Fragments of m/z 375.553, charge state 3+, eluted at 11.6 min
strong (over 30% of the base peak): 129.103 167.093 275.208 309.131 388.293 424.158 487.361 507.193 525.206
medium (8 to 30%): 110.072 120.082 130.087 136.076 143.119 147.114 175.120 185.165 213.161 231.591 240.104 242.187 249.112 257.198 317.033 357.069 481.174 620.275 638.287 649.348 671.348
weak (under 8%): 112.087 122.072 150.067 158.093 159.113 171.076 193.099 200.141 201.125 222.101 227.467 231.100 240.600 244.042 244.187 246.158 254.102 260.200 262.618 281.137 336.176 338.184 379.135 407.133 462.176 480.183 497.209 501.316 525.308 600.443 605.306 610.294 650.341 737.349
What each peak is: 129.103 y1-H2O | 525.206 b4 | 167.093 a1 | 487.361 y4 | 424.158 b3 | 275.208 y2 | 388.293 y3 | 507.193 b4-H2O | 309.131 b2 | 147.114 y1 | 242.187 internal LK | 638.287 b5 | 185.165 internal IV-CO | 620.275 b5-H2O | 130.087 y1-NH3 | 257.198 y2-H2O | 110.072 imm(H) | 213.161 internal IV | 497.209 a4 | 600.443 y5 | 610.294 a5 | 407.133 b3-NH3 | 254.102 b4-H2O^2 | 281.137 a2 | 244.187 y4^2
Possible sequences: {"[Carbamidomethyl]-HNDTIVLKK": "likely", "H[Carbamidomethyl]NDTIVLKK": "long shot"}
Localization is not certain.
Observed mass: 1123.637 Da

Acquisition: The peptides result from digestion with trypsin. MS/MS on Q Exactive HF, fragmentation by HCD.